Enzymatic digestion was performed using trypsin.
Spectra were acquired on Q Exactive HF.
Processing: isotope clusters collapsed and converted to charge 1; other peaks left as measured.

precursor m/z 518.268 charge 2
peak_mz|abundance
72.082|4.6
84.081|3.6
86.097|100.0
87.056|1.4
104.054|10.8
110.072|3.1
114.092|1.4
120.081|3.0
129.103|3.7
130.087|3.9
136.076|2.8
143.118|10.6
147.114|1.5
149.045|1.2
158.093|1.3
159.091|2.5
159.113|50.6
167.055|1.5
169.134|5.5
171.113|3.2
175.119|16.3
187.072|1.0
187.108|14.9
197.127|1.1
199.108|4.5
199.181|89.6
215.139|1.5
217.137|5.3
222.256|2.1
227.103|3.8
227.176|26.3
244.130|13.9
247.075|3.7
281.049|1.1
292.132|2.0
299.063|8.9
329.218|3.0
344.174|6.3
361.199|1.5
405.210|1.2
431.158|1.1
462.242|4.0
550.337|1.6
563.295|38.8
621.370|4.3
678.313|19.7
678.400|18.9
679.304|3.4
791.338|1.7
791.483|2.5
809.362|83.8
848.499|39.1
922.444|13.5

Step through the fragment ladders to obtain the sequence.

Neutral precursor mass: 1034.521 Da, from m/z 518.268 at charge 2+.

Reading from the C-terminal end, the y series starts at water plus a proton (19.018):
y1 175.119: +156.101 = R
y2 361.199: +186.080 = W
y3 462.242: +101.043 = T
y4 563.295: +101.053 = T
y6 809.362: +246.067 = perhaps D + M (order unknown)
y7 922.444: +113.082 = L/I
Whole peptide (MH+) minus the last y ion: 113.08 = L/I

Partial sequence: LL<246.067>TTWR. L = Leu or Ile.

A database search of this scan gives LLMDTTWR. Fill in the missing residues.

246.067 Da is MD, whose residues add up to 246.067.
The peptide's calculated mass is 1034.522 Da.

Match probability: 0.99
Labelled peaks:
mz,ion
86.097,L/I immonium
104.054,M immonium
158.093,y1-NH3
159.091,W immonium
175.119,y1
199.181,a2
227.176,b2
247.075,int(MD)
344.174,y2-NH3
361.199,y2
462.242,y3
563.295,y4
809.362,y6
922.444,y7